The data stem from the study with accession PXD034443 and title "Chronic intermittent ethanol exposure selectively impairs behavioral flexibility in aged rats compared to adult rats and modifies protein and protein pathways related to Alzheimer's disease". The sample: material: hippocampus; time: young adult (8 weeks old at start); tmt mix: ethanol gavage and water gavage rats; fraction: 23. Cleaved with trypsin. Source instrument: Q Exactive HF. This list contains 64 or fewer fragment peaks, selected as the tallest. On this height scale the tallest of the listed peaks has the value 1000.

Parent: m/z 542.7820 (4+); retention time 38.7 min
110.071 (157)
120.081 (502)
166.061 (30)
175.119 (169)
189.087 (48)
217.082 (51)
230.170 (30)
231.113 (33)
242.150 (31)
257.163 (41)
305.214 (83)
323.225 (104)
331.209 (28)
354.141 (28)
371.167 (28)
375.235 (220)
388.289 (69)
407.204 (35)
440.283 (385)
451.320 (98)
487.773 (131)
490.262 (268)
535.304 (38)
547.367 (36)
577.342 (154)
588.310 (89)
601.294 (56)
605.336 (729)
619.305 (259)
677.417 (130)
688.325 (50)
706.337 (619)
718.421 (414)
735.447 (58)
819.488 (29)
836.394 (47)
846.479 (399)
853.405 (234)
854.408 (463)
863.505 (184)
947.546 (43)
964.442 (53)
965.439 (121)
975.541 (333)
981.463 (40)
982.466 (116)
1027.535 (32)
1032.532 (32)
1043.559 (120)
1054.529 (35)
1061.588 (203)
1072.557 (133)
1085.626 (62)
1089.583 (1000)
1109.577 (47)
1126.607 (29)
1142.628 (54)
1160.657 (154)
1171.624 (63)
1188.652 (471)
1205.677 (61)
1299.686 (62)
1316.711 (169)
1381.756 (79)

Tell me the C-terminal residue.
R = arginine.

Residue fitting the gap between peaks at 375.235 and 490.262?
The match is aspartate (D): gap 115.027, residue mass 115.027.

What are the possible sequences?
[TMTpro]-YHLQQNVQFSEDTVR (confidence 99%)

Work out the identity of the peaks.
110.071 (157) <Imm-H>
120.081 (502) <Imm-F>
166.061 (30) <unassigned>
175.119 (169) <y1>
189.087 (48) <int. SE-CO>
217.082 (51) <int. SE>
230.170 (30) <unassigned>
231.113 (33) <unassigned>
242.150 (31) <int. LQ>
257.163 (41) <y2-NH3>
305.214 (83) <whole tag>
323.225 (104) <unassigned>
331.209 (28) <unassigned>
354.141 (28) <unassigned>
371.167 (28) <int. QQN>
375.235 (220) <y3>
388.289 (69) <unassigned>
407.204 (35) <unassigned>
440.283 (385) <a1>
451.320 (98) <unassigned>
487.773 (131) <b5++>
490.262 (268) <y4>
535.304 (38) <unassigned>
547.367 (36) <unassigned>
577.342 (154) <a2>
588.310 (89) <unassigned>
601.294 (56) <y5-H2O>
605.336 (729) <b2>
619.305 (259) <y5>
677.417 (130) <unassigned>
688.325 (50) <y6-H2O>
706.337 (619) <y6>
718.421 (414) <b3>
735.447 (58) <unassigned>
819.488 (29) <unassigned>
836.394 (47) <unassigned>
846.479 (399) <b4>
853.405 (234) <y7>
854.408 (463) <unassigned>
863.505 (184) <unassigned>
947.546 (43) <unassigned>
964.442 (53) <y8-NH3>
965.439 (121) <unassigned>
975.541 (333) <unassigned>
981.463 (40) <y8>
982.466 (116) <unassigned>
1027.535 (32) <unassigned>
1032.532 (32) <unassigned>
1043.559 (120) <unassigned>
1054.529 (35) <unassigned>
1061.588 (203) <unassigned>
1072.557 (133) <unassigned>
1085.626 (62) <unassigned>
1089.583 (1000) <unassigned>
1109.577 (47) <unassigned>
1126.607 (29) <unassigned>
1142.628 (54) <unassigned>
1160.657 (154) <unassigned>
1171.624 (63) <unassigned>
1188.652 (471) <unassigned>
1205.677 (61) <unassigned>
1299.686 (62) <unassigned>
1316.711 (169) <unassigned>
1381.756 (79) <unassigned>